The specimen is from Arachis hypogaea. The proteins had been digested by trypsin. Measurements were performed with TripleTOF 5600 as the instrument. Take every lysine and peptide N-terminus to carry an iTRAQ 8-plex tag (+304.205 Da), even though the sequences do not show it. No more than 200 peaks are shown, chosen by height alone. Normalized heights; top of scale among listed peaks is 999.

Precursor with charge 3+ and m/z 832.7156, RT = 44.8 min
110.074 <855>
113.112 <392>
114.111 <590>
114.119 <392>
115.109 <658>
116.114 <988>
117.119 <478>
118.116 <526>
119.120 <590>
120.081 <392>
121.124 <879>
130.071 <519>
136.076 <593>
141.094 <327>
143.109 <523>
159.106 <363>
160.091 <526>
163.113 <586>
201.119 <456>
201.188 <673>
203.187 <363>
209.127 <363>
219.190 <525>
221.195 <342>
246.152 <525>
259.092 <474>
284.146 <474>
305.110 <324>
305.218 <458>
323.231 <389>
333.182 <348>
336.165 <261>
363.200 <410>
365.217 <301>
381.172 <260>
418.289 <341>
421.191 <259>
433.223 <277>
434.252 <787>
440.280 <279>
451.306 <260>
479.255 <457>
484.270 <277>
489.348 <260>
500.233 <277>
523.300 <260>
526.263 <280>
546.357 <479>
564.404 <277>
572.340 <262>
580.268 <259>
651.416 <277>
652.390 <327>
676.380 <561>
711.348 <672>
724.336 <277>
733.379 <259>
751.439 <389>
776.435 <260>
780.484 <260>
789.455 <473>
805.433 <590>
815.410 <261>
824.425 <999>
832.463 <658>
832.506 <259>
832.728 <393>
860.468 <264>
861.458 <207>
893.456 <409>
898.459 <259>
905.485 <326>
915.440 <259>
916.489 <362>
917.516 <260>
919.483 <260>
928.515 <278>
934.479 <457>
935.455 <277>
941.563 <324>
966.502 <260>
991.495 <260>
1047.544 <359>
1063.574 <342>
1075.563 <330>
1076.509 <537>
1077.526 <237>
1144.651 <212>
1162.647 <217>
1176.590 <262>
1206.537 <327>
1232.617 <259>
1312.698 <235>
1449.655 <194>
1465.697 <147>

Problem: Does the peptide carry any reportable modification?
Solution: No reportable modification.

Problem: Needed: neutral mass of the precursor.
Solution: Result 2495.125 Da; calc: (m/z − 1.00728) × 3.

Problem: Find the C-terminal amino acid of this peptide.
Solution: Arginine [R].

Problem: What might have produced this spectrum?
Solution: ELEEEIENMGGHLNAYTSR, 0.99

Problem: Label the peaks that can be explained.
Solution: 824.425 is y7 | 116.114 is reporter ion | 110.074 is immonium H | 434.252 is b1 | 711.348 is y6 | 115.109 is reporter ion | 136.076 is immonium Y | 114.111 is reporter ion | 119.120 is reporter ion | 805.433 is b4 | 676.380 is b3 | 118.116 is reporter ion | 117.119 is reporter ion | 934.479 is b5 | 363.200 is y3 | 113.112 is reporter ion | 114.119 is reporter ion | 1047.544 is b6 | 526.263 is y4 | 1176.590 is b7 | 580.268 is y5-NH3 | 1449.655 is y13

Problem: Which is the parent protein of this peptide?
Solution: mitochondrial processing peptidase (Ahy_A07g036377, A0A445CG04), residues 157 to 175 (other genes whose proteins hold it: 1).

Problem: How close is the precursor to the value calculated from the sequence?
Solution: Calculated m/z: 832.7375; error: -26.2 ppm.